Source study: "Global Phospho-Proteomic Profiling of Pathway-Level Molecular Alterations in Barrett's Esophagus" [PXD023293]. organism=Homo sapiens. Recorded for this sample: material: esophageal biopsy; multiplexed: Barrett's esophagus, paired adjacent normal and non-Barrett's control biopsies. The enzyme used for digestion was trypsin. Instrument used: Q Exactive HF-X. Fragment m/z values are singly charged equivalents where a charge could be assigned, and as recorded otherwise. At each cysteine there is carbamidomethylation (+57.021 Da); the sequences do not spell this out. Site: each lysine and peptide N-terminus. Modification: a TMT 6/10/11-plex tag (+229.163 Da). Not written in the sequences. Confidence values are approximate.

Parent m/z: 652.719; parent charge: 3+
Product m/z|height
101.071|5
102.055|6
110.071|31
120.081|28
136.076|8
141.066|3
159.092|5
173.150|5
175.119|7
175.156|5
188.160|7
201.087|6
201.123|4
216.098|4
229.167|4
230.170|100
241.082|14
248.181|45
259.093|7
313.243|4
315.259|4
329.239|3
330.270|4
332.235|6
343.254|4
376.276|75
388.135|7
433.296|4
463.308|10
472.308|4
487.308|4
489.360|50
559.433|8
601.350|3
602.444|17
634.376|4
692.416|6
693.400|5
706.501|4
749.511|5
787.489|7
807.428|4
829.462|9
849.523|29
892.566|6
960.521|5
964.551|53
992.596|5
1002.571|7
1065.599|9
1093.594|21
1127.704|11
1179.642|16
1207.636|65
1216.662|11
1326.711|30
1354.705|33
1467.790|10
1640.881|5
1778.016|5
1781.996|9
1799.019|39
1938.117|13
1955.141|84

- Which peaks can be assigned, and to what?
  {"376.276": "y1 +K", "489.360": "y2 +L", "602.444": "y3 +I", "749.511": "y4 +F", "992.596": "y6 +EN", "849.523": "b3 +KFD", "964.551": "b4 +D", "1093.594": "b5 +E", "1207.636": "b6 +N", "1354.705": "b7 +F", "1467.790": "b8 +I", "559.433": "a1", "706.501": "a2", "1065.599": "a5", "1179.642": "a6", "1326.711": "a7", "102.055": "imm E", "120.081": "imm F", "230.170": "whole tag"}

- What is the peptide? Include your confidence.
  KFDDENFILK (prob. 0.99)

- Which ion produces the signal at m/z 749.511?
  At m/z 749.511 the ion is y4, which denotes the last 4 residues (FILK), charge 1+.